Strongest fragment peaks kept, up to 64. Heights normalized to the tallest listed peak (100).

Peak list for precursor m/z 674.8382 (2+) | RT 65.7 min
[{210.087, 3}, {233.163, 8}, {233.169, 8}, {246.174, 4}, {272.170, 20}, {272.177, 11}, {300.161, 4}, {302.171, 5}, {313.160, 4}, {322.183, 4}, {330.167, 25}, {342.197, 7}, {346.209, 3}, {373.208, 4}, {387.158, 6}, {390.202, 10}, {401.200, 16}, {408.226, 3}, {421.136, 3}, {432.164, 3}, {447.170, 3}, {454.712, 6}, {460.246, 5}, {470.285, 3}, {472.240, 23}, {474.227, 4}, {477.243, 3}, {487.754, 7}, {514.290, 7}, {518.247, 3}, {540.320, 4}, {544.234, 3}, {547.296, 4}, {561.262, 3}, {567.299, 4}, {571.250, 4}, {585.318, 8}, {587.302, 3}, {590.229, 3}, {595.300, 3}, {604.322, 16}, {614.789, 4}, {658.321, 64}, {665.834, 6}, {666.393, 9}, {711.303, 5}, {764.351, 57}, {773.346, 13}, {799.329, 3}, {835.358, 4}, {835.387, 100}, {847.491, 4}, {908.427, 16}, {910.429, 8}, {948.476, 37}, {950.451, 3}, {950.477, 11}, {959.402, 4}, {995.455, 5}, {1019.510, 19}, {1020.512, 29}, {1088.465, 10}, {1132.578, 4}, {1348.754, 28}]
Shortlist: {"TDIALAC[Carbamidomethyl]GFQPR": "99%"}
Mods: carbamidomethylation on C7
Chemical formula: C58H93N17O18S
Calculated monoisotopic mass: 1347.6605 Da
Bonds covered: 8 of 11
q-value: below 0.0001
Order not fixed by the main ion series: T1-D2, F9-Q10, P11-R12
Marked peaks: 272.170 y2, 302.171 a3, 330.167 b3, 373.208 a4, 401.200 b4, 514.290 b5, 547.296 y4, 585.318 b6, 587.302 y5-NH3, 604.322 y5, 665.834 p-H2O²⁺, 764.351 y6, 835.387 y7, 948.476 y8, 1019.510 y9, 1132.578 y10
Further peaks fit a co-eluting peptide: FIEWDPSSDPR (2+), giving 390.202 b3, 561.262 y5, 773.346 y7, 1088.465 y9

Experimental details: The sample was taken from Schizosaccharomyces pombe 927. Sample conditions: material: mitochondria; extract: anti-cMyc immunoprecipitate. Protease for the digest: trypsin. Note that the instrument was timsTOF Pro.